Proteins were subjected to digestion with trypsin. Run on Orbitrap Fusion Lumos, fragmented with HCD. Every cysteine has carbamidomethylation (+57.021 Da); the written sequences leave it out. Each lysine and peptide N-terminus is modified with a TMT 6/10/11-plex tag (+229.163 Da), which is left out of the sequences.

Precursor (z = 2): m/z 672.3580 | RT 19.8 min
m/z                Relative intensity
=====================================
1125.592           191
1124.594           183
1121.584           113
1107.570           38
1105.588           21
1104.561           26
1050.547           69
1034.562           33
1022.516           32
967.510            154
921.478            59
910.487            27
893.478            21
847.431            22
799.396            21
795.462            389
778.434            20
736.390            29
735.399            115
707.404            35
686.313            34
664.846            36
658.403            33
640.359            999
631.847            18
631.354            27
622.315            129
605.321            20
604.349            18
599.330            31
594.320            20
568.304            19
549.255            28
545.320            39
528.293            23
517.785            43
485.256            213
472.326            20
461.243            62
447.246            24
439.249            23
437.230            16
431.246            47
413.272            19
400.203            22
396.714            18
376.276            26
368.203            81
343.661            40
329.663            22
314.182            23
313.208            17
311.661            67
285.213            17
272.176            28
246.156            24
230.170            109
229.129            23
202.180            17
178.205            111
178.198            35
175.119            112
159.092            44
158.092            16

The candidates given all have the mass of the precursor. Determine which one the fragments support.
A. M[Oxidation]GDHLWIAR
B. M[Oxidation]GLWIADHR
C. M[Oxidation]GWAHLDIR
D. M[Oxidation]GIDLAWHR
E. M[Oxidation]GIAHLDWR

Select A (M[Oxidation]GDHLWIAR). Match counts for b and y ions: 12 for A, 3 for B, 3 for C, 3 for D and 3 for E.

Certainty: almost certain
Fragment assignments:
* 158.092 = y1-NH3
* 159.092 = imm W
* 175.119 = y1
* 229.129 = y2-NH3
* 230.170 = whole tag
* 246.156 = y2
* 343.661 = b4(2+)
* 400.203 = b5(2+)
* 437.230 = internal HLW
* 485.256 = b3-CH4SO
* 528.293 = y4-NH3
* 545.320 = y4
* 549.255 = b3
* 622.315 = b4-CH4SO
* 640.359 = parent-CH4SO(2+)
* 658.403 = y5
* 686.313 = b4
* 735.399 = b5-CH4SO
* 778.434 = y6-NH3
* 795.462 = y6
* 799.396 = b5
* 910.487 = y7
* 921.478 = b6-CH4SO
* 967.510 = y8
* 1034.562 = b7-CH4SO